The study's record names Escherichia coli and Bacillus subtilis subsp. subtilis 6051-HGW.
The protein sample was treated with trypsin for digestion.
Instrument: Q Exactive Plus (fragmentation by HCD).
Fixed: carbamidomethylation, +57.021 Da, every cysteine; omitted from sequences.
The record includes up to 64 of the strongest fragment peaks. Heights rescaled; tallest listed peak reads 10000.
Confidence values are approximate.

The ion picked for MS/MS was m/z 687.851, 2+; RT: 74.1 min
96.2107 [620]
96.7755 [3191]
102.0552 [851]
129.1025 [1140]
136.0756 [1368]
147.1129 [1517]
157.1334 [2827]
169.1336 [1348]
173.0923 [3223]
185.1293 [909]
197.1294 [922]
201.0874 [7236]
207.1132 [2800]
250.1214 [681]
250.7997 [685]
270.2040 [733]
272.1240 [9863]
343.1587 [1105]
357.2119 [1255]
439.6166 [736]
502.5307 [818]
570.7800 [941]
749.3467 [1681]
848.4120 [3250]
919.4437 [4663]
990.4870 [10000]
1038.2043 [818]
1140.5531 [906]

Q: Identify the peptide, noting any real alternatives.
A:
- AEAIAAVCDDVLK | 99%

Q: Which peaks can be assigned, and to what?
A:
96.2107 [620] ?
96.7755 [3191] ?
102.0552 [851] imm E
129.1025 [1140] y1-H2O
136.0756 [1368] ?
147.1129 [1517] y1
157.1334 [2827] AI-CO internal
169.1336 [1348] ?
173.0923 [3223] a2
185.1293 [909] AI internal
197.1294 [922] ?
201.0874 [7236] b2
207.1132 [2800] ?
250.1214 [681] ?
250.7997 [685] ?
270.2040 [733] ?
272.1240 [9863] b3
343.1587 [1105] ?
357.2119 [1255] ?
439.6166 [736] ?
502.5307 [818] ?
570.7800 [941] ?
749.3467 [1681] y6
848.4120 [3250] y7
919.4437 [4663] y8
990.4870 [10000] y9
1038.2043 [818] ?
1140.5531 [906] ?